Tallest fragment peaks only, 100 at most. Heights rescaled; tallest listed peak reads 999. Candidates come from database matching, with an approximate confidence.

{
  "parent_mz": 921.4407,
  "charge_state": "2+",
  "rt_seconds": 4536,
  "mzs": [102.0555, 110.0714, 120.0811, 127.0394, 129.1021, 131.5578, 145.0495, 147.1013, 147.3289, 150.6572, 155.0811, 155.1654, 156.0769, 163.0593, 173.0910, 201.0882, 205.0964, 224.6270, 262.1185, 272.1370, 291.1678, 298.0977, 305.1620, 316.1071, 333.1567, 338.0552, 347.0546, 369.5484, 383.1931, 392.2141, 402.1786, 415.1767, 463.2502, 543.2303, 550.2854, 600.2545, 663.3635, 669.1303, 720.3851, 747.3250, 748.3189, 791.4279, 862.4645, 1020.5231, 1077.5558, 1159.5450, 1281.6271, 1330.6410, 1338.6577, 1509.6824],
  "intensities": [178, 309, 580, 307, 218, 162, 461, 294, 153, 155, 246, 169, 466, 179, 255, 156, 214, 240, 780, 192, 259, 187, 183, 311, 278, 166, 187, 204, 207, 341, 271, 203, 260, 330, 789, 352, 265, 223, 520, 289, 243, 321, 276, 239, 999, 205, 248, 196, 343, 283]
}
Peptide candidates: {"FGGAGGGGGFGGTAAGLSATGSK": "99%"}
Modifications: none | Molecular formula: C78H120N24O28 | Mass error: -1.9 ppm | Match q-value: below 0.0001 | Organism: Chlamydomonas reinhardtii | Measured neutral mass: 1840.867 Da
Explained peaks:
| m/z | ion |
|---|---|
| 120.0811 | imm(F) |
| 129.1021 | y1-H2O |
| 155.0811 | int(TA-H2O) |
| 173.0910 | int(TA) |
| 205.0964 | b2 |
| 262.1185 | b3 |
| 291.1678 | y3 |
| 305.1620 | a4 |
| 333.1567 | b4 |
| 392.2141 | y4 |
| 463.2502 | y5 |
| 543.2303 | b8-H2O |
| 550.2854 | y6 |
| 600.2545 | b9-H2O |
| 663.3635 | y7 |
| 720.3851 | y8 |
| 747.3250 | b10-H2O |
| 791.4279 | y9 |
| 862.4645 | y10 |
| 1020.5231 | y12 |
| 1077.5558 | y13 |
| 1281.6271 | y15 |
| 1338.6577 | y16 |

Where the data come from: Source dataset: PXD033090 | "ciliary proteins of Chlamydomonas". Biological source: Chlamydomonas reinhardtii. The study asks how different transition zone proteins control the protein composition of cilia in Chlamydomonas reinhardtii. Cilia were isolated from wild type and three transition zone mutants (tctn1, cep290, nphp4) and profiled by label-free proteomics. The sample: strain: 21gr (CC-1690, mt+); genotype: wild type; material: cilia. The digestion used trypsin. Mass spectrometer: Q Exactive HF. Fragmentation method: HCD.